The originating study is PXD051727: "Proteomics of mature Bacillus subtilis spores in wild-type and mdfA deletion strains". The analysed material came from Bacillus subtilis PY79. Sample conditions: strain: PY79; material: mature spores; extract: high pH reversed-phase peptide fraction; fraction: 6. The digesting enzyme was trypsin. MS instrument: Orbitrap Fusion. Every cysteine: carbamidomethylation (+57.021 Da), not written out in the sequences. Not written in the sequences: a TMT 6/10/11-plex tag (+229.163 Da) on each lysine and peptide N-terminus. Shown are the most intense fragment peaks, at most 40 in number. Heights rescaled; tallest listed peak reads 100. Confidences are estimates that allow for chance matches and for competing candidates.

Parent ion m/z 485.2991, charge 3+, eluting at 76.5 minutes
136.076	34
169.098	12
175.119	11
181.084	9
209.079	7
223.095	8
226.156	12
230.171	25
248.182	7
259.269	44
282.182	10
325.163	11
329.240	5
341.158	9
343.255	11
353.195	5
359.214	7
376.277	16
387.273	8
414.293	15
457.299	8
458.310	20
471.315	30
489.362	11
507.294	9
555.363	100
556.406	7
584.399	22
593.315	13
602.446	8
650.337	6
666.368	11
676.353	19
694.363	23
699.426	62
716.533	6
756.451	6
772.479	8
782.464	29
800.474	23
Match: LAGLDTVPAIVR (good)
Modified residues: only the fixed ones
Formula: C63[13C]4H117N16[15N]O18
Calculated mass: 1452.8867 Da
Mass error: -7.7 ppm
Explained intensity: 57%
Bond coverage: 10 of 11
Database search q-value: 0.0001
Neutral mass: 1452.875 Da
Order not shown by the fragments: I10-V11
Peaks accounted for: 169.098 int PA, 175.119 y(1), 230.171 intact tag, 282.182 int PAI, 343.255 b(1), 387.273 y(3), 414.293 b(2), 458.310 y(4), 471.315 b(3), 555.363 y(5), 556.406 a(4), 584.399 b(4), 699.426 b(5), 772.479 a(6), 782.464 b(6)-H2O, 800.474 b(6)